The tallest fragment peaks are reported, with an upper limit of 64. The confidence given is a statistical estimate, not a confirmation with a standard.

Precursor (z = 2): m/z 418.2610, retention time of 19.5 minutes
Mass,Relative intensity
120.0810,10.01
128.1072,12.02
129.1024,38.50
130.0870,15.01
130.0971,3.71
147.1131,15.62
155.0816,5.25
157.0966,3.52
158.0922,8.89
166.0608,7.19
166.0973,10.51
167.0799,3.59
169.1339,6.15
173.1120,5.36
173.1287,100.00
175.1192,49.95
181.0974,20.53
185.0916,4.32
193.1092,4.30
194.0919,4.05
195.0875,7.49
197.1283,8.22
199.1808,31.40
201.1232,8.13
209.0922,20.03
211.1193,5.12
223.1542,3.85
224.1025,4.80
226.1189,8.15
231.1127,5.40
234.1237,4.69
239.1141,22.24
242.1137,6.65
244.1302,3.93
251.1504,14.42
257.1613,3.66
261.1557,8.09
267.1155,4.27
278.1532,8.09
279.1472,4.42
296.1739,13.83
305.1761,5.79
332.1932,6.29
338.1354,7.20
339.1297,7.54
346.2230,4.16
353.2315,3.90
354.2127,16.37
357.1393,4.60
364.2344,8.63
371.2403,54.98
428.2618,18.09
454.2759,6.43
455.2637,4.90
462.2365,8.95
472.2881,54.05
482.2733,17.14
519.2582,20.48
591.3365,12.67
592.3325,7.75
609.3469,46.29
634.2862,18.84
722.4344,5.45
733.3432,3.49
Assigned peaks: y1-NH3 (158.09), y1 (175.12), a2 (199.18), y2-NH3 (257.16), y5-H2O++ (296.17), y5++ (305.18), b3-H2O (346.22), y3-H2O (353.23), y3-NH3 (354.21), b3 (364.23), y3 (371.24), y4-H2O (454.28), y4-NH3 (455.26), y4 (472.29), y5-H2O (591.34), y5 (609.35), y6 (722.43)
Likeliest peptide: IIHTPVR
Reliability: secure
Alternative assignments: -
PTMs: none
Chemical formula: C38H66N12O9
Theoretical neutral mass: 834.5076 Da
Error: -0.1 ppm
Intensity explained: 38%
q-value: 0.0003

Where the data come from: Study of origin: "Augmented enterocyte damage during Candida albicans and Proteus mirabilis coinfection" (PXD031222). Organisms in this study: Candida albicans and Proteus mirabilis HI4320. For digestion, trypsin was used. The mass spectrometer used for acquisition was Q Exactive HF.